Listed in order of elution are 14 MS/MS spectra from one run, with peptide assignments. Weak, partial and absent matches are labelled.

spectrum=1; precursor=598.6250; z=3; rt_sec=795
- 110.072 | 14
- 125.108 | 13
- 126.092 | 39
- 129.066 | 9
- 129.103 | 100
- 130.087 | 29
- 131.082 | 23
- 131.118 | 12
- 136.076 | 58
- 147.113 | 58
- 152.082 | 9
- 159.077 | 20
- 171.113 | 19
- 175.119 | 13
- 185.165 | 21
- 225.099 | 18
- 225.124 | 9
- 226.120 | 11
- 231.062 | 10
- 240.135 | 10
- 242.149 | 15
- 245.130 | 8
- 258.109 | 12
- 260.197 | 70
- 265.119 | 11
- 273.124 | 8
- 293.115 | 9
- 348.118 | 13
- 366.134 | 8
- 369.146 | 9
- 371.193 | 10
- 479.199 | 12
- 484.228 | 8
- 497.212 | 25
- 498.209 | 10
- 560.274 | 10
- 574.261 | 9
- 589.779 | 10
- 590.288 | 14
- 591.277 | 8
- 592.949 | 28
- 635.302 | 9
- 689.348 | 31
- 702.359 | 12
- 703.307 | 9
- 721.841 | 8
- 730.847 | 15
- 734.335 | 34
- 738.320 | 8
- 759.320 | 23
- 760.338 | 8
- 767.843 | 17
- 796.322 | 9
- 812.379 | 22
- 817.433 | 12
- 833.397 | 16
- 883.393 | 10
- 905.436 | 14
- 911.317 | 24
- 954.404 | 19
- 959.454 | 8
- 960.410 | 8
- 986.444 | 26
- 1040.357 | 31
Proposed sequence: (ac)-KYEQEQEKGQEDLK
Match probability: 0.90
Share of listed intensity explained: 43%
Species: Homo sapiens
Neutral mass: 1792.853 Da
Peaks accounted for: y1-H2O 129.103 | y1-NH3 130.087 | imm Y 136.076 | y1 147.113 | b2-NH3^2 159.077 | b1 171.113 | y2 260.197 | b4 591.277 | precursor-NH3^3 592.949 | y6 689.348 | y12-H2O^2 721.841 | y12^2 730.847 | b12-NH3^2 759.320 | b12^2 767.843 | y13^2 812.379

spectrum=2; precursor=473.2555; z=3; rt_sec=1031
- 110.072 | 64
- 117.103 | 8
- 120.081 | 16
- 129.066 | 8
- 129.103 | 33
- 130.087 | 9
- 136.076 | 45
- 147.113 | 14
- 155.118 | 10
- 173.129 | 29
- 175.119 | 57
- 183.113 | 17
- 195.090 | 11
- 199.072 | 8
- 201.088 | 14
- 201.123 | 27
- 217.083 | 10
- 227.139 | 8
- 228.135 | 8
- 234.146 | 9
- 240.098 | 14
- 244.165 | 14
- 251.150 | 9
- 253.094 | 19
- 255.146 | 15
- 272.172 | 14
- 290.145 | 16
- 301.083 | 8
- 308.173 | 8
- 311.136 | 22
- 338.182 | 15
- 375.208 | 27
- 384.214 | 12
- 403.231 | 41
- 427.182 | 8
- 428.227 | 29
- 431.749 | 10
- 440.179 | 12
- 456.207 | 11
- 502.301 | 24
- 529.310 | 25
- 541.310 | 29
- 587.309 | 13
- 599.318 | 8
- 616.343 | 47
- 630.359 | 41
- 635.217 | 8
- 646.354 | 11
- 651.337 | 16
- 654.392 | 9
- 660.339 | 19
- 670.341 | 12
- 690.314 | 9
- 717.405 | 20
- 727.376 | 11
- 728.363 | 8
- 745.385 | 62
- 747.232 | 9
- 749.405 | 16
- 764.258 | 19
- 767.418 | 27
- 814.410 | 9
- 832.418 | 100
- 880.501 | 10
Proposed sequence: VQQAE(-h2o)LHTGSLPR
Match probability: 0.75
Neutral mass: 1416.745 Da
Peaks accounted for: imm H 110.072 | y1 175.119 | b2 228.135 | y2-NH3 255.146 | y2 272.172 | internal QAE(-h2o) 311.136 | b3-H2O 338.182 | y7-H2O^2 375.208 | y7^2 384.214 | y8-H2O^2 431.749 | y5 529.310 | y11-NH3^2 587.309 | y6 630.359 | y7-H2O 749.405 | y7 767.418 | y8 880.501

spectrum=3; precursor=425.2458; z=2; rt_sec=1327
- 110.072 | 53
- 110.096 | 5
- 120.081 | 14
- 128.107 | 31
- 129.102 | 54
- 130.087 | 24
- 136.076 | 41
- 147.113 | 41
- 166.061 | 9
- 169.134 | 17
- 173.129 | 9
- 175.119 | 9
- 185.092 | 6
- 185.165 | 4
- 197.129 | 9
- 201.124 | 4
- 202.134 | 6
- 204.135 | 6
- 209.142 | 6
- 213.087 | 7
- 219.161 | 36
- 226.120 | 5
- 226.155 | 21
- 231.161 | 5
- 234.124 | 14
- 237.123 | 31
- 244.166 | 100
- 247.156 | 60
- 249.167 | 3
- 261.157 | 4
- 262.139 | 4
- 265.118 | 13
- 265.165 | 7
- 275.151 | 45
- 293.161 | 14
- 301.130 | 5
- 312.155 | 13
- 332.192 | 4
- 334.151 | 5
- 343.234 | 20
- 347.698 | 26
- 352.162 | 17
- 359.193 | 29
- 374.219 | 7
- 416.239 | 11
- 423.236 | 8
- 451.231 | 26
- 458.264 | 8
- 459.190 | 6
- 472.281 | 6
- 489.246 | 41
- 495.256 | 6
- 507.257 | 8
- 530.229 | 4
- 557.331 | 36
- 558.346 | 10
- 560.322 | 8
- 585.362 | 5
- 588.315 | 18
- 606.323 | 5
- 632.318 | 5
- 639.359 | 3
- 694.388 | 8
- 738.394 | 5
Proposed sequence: (ac)-HIVVDPK
Match probability: 0.85
Share of listed intensity explained: 45%
Species: Homo sapiens
Neutral mass: 848.477 Da
Peaks accounted for: imm H 110.072 | y1-H2O 129.102 | y1-NH3 130.087 | y1 147.113 | y2-H2O 226.155 | y2 244.166 | a2 265.165 | b2-H2O 275.151 | b2 293.161 | internal VDP 312.155 | y3 359.193 | b3-H2O 374.219 | precursor-H2O^2 416.239 | y4 458.264 | y5 557.331 | b5-H2O 588.315 | b5 606.323

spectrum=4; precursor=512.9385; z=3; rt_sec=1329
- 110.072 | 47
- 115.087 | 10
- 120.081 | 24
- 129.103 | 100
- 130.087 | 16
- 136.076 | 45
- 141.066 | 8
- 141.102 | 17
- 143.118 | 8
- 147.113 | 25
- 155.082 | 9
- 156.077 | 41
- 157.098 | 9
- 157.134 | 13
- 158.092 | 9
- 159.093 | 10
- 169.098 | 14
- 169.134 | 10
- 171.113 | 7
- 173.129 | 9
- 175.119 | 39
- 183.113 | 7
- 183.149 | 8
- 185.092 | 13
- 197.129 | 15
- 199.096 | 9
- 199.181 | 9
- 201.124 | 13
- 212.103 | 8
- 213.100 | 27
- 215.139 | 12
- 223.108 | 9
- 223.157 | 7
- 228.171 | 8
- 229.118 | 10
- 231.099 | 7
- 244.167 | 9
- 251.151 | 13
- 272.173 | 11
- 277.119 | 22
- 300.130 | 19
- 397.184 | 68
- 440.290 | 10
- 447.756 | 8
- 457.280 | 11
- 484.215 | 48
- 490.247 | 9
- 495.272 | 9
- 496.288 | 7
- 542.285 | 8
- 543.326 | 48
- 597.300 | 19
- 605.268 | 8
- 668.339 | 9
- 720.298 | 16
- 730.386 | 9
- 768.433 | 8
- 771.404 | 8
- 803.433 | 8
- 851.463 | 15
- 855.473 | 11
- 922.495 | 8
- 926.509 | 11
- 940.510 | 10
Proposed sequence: VKLDSPAGTALSPSGH
Match probability: 0.98
Share of listed intensity explained: 31%
Species: Homo sapiens
Neutral mass: 1535.794 Da
Peaks accounted for: imm H 110.072 | y1 156.077 | y4^2 199.096 | y2 213.100 | b2 228.171 | y3 300.130 | y4 397.184 | y5 484.215 | y6 597.300 | y7 668.339 | b8 768.433 | b9-H2O 851.463 | b10-H2O 922.495 | b10 940.510

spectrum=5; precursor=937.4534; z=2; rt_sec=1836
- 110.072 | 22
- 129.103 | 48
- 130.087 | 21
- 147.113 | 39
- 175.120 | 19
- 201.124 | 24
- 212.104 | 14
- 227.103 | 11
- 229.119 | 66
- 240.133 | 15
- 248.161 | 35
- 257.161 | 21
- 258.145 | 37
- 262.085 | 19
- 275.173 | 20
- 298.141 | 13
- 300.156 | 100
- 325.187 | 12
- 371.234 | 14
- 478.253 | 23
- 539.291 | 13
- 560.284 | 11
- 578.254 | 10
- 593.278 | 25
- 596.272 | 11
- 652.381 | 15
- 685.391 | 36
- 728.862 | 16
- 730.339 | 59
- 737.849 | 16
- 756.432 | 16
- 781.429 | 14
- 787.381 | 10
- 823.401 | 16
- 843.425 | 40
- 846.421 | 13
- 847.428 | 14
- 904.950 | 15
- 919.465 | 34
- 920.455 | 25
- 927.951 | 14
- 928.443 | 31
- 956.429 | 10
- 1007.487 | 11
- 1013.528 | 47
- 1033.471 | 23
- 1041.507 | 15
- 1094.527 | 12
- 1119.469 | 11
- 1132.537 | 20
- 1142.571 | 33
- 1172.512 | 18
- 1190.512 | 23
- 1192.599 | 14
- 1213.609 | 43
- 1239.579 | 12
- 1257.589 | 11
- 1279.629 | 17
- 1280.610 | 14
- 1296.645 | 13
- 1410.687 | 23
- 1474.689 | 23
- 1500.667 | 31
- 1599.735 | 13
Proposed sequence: unidentified
Neutral mass: 1872.892 Da

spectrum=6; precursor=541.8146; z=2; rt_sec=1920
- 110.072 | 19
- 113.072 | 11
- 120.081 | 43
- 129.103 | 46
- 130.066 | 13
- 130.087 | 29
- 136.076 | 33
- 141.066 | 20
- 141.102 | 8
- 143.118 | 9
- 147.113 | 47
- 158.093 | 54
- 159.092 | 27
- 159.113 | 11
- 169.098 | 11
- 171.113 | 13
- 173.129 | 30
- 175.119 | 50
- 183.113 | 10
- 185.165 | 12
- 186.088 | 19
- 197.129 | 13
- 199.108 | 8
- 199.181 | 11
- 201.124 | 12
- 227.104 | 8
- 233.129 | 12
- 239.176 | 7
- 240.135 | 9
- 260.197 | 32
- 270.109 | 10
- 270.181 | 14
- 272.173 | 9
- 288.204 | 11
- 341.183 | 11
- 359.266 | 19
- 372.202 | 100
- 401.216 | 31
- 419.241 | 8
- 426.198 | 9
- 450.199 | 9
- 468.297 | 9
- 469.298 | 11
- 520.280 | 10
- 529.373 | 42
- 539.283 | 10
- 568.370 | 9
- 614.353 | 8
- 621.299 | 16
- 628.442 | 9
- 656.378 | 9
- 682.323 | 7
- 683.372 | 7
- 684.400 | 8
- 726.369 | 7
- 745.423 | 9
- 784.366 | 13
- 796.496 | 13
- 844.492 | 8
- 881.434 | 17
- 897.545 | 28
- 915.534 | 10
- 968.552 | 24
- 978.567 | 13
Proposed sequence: NATD(-h2o)AVGIVLK
Match probability: 0.90
Share of listed intensity explained: 31%
Species: Homo sapiens
Neutral mass: 1081.615 Da
Peaks accounted for: y1-H2O 129.103 | y1-NH3 130.087 | y1 147.113 | a2 158.093 | b2 186.088 | y2 260.197 | b3-NH3 270.109 | internal VGI 270.181 | y3 359.266 | y5 529.373 | y6 628.442 | y8 796.496 | y9 897.545

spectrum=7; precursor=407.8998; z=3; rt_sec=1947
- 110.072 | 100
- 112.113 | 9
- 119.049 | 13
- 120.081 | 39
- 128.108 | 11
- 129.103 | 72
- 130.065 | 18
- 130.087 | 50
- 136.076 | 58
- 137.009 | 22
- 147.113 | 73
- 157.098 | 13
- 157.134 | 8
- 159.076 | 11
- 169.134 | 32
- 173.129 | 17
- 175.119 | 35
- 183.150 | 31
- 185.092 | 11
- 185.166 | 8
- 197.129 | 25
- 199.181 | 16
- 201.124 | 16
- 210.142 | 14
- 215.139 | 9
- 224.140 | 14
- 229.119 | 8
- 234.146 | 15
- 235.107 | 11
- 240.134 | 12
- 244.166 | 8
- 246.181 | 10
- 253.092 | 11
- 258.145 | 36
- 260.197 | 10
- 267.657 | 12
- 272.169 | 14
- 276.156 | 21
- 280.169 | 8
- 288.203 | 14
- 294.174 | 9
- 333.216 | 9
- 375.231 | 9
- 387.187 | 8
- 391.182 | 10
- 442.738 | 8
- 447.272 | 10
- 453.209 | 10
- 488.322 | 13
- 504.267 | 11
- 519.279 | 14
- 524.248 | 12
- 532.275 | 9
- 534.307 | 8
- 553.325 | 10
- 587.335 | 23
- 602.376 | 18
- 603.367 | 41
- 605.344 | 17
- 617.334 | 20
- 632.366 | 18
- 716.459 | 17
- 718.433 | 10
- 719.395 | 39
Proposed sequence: (+26)-LGIHSALLDEK
Match probability: 0.90
Share of listed intensity explained: 43%
Species: Homo sapiens
Neutral mass: 1220.678 Da
Peaks accounted for: imm H 110.072 | a1 112.113 | y1-H2O 129.103 | y1-NH3 130.087 | y1 147.113 | a2 169.134 | b2 197.129 | b4^2 224.140 | y2-H2O 258.145 | b5^2 267.657 | y2 276.156 | b6-H2O^2 294.174 | y3 391.182 | b4 447.272 | y4 504.267 | b5 534.307 | b6-H2O 587.335 | b6 605.344 | b7 718.433

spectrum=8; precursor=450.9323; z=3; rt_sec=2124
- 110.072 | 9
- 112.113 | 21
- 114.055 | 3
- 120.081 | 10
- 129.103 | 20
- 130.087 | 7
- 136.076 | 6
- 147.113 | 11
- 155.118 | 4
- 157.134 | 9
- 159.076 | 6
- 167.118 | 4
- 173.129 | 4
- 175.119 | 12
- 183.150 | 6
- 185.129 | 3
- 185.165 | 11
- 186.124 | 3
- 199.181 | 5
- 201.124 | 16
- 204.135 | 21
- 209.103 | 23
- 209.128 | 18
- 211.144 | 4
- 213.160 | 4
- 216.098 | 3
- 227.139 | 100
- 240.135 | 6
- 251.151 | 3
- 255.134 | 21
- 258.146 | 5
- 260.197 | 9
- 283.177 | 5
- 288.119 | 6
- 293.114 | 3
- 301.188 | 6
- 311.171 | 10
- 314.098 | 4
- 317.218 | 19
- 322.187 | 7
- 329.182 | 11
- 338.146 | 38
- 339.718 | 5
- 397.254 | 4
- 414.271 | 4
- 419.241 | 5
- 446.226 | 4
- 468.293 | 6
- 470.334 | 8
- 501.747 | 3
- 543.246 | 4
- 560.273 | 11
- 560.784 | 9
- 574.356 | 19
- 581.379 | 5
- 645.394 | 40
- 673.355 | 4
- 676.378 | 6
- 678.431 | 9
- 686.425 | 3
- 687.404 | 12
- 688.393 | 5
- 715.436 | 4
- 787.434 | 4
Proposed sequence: not identified
Neutral mass: 1349.775 Da

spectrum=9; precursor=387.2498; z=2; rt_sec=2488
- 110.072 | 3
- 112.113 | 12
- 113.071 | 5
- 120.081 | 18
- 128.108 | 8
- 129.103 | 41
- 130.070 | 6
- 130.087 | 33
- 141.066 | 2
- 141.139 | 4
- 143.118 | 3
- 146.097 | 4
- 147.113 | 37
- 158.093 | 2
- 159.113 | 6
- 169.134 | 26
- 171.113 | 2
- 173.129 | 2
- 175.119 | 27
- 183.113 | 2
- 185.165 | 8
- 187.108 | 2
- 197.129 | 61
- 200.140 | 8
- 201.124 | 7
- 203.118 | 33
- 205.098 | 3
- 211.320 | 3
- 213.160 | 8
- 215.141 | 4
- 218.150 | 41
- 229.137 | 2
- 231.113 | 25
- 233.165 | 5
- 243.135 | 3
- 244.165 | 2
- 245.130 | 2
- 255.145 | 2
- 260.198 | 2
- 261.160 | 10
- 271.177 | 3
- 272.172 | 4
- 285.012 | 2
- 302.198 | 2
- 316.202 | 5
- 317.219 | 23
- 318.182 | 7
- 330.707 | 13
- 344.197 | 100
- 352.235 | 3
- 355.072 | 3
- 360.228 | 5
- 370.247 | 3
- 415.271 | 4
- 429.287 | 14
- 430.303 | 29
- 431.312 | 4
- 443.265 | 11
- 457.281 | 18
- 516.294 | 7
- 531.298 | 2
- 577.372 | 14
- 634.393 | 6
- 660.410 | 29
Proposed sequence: (+26)-LGFLVAK
Match probability: 0.90
Share of listed intensity explained: 69%
Neutral mass: 772.485 Da
Peaks accounted for: a1 112.113 | imm F 120.081 | y1-H2O 129.103 | y1-NH3 130.087 | internal VA-CO 143.118 | y1 147.113 | a2 169.134 | internal VA 171.113 | internal LV-CO 185.165 | b2 197.129 | y2-H2O 200.140 | y2-NH3 201.124 | internal GF 205.098 | internal LV 213.160 | y2 218.150 | internal FL-CO 233.165 | internal FL 261.160 | a3 316.202 | y3 317.219 | internal GFL 318.182 | b3 344.197 | internal FLV 360.228 | a4 429.287 | y4 430.303 | b4 457.281 | y5 577.372 | y6 634.393

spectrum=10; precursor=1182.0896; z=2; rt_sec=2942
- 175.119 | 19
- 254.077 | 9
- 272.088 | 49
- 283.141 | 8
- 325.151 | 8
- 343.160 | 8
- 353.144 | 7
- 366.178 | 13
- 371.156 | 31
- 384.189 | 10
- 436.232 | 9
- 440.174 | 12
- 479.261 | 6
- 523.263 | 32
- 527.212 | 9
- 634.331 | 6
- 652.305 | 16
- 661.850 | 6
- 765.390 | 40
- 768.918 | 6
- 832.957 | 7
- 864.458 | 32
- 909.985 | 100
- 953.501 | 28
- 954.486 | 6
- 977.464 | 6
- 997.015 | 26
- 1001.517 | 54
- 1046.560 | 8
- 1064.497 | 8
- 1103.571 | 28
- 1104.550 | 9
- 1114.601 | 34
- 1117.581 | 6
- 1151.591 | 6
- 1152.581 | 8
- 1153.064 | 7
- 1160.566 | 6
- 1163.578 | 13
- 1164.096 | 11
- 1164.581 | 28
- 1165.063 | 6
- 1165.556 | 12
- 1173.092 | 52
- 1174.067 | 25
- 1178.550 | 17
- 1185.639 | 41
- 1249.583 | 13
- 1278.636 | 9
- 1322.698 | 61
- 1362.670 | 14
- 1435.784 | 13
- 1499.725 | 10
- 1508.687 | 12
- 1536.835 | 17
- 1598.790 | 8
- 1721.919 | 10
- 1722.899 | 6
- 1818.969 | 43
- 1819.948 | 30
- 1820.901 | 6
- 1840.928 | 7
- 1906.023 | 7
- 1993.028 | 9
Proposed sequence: (ac)-DNVSSPGGATIHALHVLESGGFR
Match probability: 0.75
Neutral mass: 2362.165 Da
Peaks accounted for: y1 175.119 | b2-H2O 254.077 | b2 272.088 | internal PGGA 283.141 | a3 343.160 | b3-H2O 353.144 | b3 371.156 | internal PGGAT 384.189 | y4 436.232 | b4-H2O 440.174 | internal HVLE 479.261 | y5 523.263 | b5-H2O 527.212 | y6 652.305 | y12^2 661.850 | y7 765.390 | y14^2 768.918 | y8 864.458 | y18^2 909.985 | y19^2 953.501 | y20^2 997.015 | y9 1001.517 | y21^2 1046.560 | y22^2 1103.571 | y10 1114.601 | precursor-H2O^2 1173.092 | b12 1178.550 | y11 1185.639 | b13 1249.583 | y12 1322.698 | b14 1362.670 | y13 1435.784 | b15 1499.725 | y14 1536.835 | b16 1598.790 | y17 1721.919 | y18 1818.969 | b18 1840.928 | y20 1993.028

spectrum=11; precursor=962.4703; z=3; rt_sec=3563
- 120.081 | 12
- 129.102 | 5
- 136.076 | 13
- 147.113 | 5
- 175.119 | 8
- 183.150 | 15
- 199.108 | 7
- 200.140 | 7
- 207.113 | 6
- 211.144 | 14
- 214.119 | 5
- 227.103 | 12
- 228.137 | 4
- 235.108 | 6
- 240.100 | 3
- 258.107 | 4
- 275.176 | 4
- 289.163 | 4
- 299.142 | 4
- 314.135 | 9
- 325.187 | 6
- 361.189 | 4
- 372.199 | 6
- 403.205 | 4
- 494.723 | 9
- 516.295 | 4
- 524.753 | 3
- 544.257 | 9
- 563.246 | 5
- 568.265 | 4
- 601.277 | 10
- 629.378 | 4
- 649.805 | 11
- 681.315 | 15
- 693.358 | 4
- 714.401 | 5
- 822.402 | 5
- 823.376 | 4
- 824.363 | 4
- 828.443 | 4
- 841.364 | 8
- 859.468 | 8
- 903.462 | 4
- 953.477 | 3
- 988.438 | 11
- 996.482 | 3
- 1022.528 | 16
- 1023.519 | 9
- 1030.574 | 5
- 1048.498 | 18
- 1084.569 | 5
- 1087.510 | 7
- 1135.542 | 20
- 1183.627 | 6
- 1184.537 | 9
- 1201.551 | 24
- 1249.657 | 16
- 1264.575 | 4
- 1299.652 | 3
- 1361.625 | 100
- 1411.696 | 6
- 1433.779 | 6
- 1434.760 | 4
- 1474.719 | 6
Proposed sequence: (ac)-DSENKGPAFVNPLIPESPEEEELFR
Match probability: 0.55
Neutral mass: 2884.389 Da
Peaks accounted for: imm F 120.081 | y1 175.119 | internal PL-CO 183.150 | internal PE-CO 199.108 | internal PL 211.144 | internal VN 214.119 | internal PE 227.103 | internal PES 314.135 | internal NPL 325.187 | internal FVN 361.189 | b9^2 494.723 | y8^2 524.753 | b10^2 544.257 | y9^2 568.265 | b11^2 601.277 | b12^2 649.805 | y11^2 681.315 | y5 693.358 | y6 822.402 | b8 841.364 | b9 988.438 | y8 1048.498 | b10 1087.510 | b11 1201.551 | y10 1264.575 | y11 1361.625 | b13 1411.696 | y12 1474.719

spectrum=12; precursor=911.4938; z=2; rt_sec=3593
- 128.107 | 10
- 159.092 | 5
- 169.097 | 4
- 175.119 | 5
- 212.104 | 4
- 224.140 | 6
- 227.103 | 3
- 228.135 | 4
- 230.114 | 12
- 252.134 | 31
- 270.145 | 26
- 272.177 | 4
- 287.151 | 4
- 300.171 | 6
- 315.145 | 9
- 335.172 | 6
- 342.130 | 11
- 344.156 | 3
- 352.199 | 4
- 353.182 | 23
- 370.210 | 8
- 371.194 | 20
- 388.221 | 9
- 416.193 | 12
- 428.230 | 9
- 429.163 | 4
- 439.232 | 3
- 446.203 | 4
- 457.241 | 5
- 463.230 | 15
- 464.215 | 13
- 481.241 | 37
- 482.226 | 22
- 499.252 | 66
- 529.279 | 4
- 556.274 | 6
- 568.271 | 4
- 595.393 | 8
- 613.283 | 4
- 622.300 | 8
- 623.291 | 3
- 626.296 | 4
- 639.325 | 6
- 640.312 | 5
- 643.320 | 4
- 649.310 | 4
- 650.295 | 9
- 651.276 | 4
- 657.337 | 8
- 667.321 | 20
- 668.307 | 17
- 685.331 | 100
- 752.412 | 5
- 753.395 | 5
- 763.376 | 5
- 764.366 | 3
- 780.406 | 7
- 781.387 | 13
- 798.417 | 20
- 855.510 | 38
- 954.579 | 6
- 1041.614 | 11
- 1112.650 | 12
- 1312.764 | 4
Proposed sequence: PAPEDSLASVPYPPLLR
Match probability: 0.90
Share of listed intensity explained: 11%
Species: Homo sapiens
Neutral mass: 1820.973 Da
Peaks accounted for: b2 169.097 | y1 175.119 | y5 595.393 | y7 855.510 | y8 954.579 | y9 1041.614 | y10 1112.650 | y12 1312.764

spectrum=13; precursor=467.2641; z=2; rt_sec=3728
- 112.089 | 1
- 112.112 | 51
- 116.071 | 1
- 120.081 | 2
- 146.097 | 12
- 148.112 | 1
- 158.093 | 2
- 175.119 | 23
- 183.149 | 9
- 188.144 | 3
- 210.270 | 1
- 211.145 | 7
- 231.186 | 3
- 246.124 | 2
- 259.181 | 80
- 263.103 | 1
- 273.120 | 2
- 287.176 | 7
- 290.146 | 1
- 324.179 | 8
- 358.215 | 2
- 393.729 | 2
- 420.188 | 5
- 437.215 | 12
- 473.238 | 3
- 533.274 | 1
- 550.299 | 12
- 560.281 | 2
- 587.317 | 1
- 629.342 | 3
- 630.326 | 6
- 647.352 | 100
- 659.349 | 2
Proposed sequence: (+26)-FLPLFDR
Match probability: 0.60
Neutral mass: 932.514 Da
Peaks accounted for: imm R-NH3 112.089 | imm F 120.081 | a1 146.097 | y1-NH3 158.093 | y1 175.119 | internal LP-CO 183.149 | internal LP 211.145 | a2 259.181 | internal FD 263.103 | y2-NH3 273.120 | b2 287.176 | y2 290.146 | y5^2 324.179 | internal PLF 358.215 | y3-NH3 420.188 | y3 437.215 | internal PLFD 473.238 | y4-NH3 533.274 | y4 550.299 | y5-H2O 629.342 | y5-NH3 630.326 | y5 647.352

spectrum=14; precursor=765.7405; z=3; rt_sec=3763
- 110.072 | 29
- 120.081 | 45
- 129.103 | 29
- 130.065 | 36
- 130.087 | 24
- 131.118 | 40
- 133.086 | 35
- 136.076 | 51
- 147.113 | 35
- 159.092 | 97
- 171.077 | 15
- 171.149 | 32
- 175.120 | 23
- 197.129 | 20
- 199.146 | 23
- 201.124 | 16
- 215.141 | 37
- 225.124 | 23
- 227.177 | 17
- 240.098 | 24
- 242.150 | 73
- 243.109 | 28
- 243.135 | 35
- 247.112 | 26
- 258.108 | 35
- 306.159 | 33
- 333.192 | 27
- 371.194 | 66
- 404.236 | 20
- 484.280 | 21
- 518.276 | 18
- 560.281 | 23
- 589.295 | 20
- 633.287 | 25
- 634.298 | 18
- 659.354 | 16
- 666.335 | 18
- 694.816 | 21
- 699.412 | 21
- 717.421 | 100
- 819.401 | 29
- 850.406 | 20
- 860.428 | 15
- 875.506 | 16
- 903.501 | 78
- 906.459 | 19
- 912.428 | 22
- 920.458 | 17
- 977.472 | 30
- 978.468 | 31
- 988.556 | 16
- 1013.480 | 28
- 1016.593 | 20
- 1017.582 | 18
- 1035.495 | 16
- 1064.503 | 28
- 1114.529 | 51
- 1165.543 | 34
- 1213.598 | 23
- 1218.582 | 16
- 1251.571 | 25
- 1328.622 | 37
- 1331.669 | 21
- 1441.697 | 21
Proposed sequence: LQNKIQEIYEKEEQFN(deam)IK
Match probability: 0.15
Competing matches: LQNKIQEIYEKEEQFNIK selected as M+1 (confidence 0.15)
Neutral mass: 2294.200 Da
Peaks accounted for, assuming the first: imm F 120.081 | y1-H2O 129.103 | y1-NH3 130.087 | imm Y 136.076 | y1 147.113 | b2-NH3 225.124 | b2 242.150 | b4 484.280 | y14^2 906.459 | y10 1328.622 | y11 1441.697

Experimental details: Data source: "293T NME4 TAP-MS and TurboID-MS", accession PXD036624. Organism(s): Homo sapiens. HEK293T cells stably expressing NME4 fused to an SFB triple tag or to TurboID were used. Interacting proteins were identified by tandem affinity purification-MS or by proximity biotinylation-MS, with two runs each. Sample details: strain: HEK293T; material: cells; treatment: bait: NME4. Digestion enzyme: trypsin. Precursors were fragmented using HCD; instrument: Q Exactive HF.